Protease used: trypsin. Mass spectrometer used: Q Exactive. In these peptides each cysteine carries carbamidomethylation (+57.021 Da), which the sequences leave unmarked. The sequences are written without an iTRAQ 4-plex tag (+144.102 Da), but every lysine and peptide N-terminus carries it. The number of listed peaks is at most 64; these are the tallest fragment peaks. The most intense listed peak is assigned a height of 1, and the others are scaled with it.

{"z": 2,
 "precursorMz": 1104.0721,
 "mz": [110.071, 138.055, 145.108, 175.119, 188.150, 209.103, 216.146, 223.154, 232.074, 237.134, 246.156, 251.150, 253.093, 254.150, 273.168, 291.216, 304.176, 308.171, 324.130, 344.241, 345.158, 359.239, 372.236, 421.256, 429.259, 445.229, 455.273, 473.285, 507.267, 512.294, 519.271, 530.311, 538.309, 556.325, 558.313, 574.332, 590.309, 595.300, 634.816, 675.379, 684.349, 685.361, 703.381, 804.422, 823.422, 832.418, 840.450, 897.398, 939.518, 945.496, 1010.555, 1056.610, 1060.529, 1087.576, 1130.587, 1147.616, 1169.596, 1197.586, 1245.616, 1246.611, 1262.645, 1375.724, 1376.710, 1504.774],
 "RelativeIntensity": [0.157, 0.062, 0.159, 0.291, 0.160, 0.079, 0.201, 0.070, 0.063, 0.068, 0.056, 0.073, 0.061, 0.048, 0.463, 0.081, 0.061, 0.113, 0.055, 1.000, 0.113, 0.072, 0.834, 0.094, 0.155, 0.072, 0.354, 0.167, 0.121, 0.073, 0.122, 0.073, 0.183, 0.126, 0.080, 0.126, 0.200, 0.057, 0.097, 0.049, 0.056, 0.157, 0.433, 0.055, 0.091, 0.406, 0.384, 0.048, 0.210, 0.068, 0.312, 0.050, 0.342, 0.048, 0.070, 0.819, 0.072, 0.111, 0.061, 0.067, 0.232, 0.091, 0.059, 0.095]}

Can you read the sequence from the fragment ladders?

A neutral mass of 2206.130 Da follows from the precursor at m/z 1104.0721 with charge 2+.

For the y series, read from the C-terminus and start from water plus a proton (19.018):
y1 175.119: +156.101 = R
y2 246.156: +71.037 = A
y3 359.239: +113.083 = L/I
y4 519.271: +160.032 = C(+57.02)
y5 590.309: +71.038 = A
y7 840.450: +250.141 = a gap that may be H + L/I (this step gives no order)
y8 939.518: +99.068 = V
y9 1010.555: +71.037 = A
y10 1147.616: +137.061 = H
y11 1262.645: +115.029 = D
y12 1375.724: +113.079 = L/I
What remains between the final y ion and the whole peptide (MH+)? 831.41 = a gap that this step does not resolve

Beginning at a proton (1.007), read the b ions from the N-terminus:
b1 216.146: +215.139 = A with the terminal +144.10
b2 273.168: +57.022 = G
b3 372.236: +99.068 = V
b4 473.285: +101.049 = T
b5 574.332: +101.047 = T
b6 703.381: +129.049 = E
b7 832.418: +129.037 = E
b8 945.496: +113.078 = L/I
b9 1060.529: +115.033 = D
b10 1197.586: +137.057 = H

From these steps alone: AGVTTEELDHAV[250.141]ACLAR. I and L are not distinguished.

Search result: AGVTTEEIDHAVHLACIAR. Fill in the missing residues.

250.141 = HL (calculated 250.143)
The peptide's calculated mass is 2206.129 Da.

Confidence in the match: high
Peaks accounted for: 110.071: immonium H; 145.108: cleaved tag; 175.119: y(1); 188.150: a(1); 209.103: internal-HA; 216.146: b(1); 223.154: internal-HL-CO; 232.074: internal-AC; 237.134: internal-VH; 246.156: y(2); 251.150: internal-HL; 253.093: internal-DH; 273.168: b(2); 308.171: internal-HAV; 324.130: internal-DHA; 344.241: a(3); 345.158: internal-LAC; 359.239: y(3); 372.236: b(3); 421.256: internal-AVHL; 445.229: internal-HAVH; 455.273: b(4)-H2O; 473.285: b(4); 519.271: y(4); 556.325: b(5)-H2O; 574.332: b(5); 590.309: y(5); 634.816: b(11)++; 675.379: a(6); 684.349: b(12)++; 685.361: b(6)-H2O; 703.381: b(6); 804.422: a(7); 823.422: y(7)-NH3; 832.418: b(7); 840.450: y(7); 939.518: y(8); 945.496: b(8); 1010.555: y(9); 1060.529: b(9); 1130.587: y(10)-NH3; 1147.616: y(10); 1169.596: a(10); 1197.586: b(10); 1245.616: y(11)-NH3; 1246.611: y(11)-NH3 iso1; 1262.645: y(11); 1375.724: y(12)